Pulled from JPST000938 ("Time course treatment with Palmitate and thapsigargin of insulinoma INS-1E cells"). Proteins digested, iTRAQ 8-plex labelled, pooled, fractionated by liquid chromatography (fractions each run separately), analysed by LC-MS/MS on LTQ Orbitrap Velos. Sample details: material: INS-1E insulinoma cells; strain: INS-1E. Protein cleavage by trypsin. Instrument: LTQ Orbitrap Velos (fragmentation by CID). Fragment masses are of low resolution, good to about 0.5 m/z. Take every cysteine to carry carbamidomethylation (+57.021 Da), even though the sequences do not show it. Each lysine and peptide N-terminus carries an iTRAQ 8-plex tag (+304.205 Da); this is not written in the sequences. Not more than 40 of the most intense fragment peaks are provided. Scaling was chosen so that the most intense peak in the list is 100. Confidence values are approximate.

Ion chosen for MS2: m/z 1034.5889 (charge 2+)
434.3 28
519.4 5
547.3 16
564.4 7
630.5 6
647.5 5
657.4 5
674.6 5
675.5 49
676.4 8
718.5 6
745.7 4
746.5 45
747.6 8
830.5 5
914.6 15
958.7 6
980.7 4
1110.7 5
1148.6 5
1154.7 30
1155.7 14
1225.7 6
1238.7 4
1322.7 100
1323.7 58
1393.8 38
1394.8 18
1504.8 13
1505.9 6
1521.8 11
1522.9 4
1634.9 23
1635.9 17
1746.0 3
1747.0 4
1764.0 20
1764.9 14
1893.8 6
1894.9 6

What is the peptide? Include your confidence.
1) ELQAPAPVQSLGLLGDR | high

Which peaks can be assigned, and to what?
630.5: y6; 830.5: y8; 958.7: y9; 1154.7: y11; 1225.7: y12; 1322.7: y13; 1393.8: y14; 1521.8: y15; 1634.9: y16; 434.3: b1; 547.3: b2; 675.5: b3; 746.5: b4; 914.6: b6; 1110.7: b8; 1238.7: b9; 1504.8: y15-NH3; 657.4: b3-H2O; 519.4: a2; 647.5: a3; 718.5: a4; 676.4: b3 M+1; 747.6: b4 M+1; 1155.7: y11 M+1; 1323.7: y13 M+1; 1394.8: y14 M+1; 1505.9: y15-NH3 M+1; 1522.9: y15 M+1; 1635.9: y16 M+1

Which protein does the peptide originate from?
non-specific serine/threonine protein kinase (Cdc42bpg, D3Z837, Rattus norvegicus), residues 1227 to 1243.

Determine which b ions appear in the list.
b1, b2, b3, b4, b6, b8 and b9.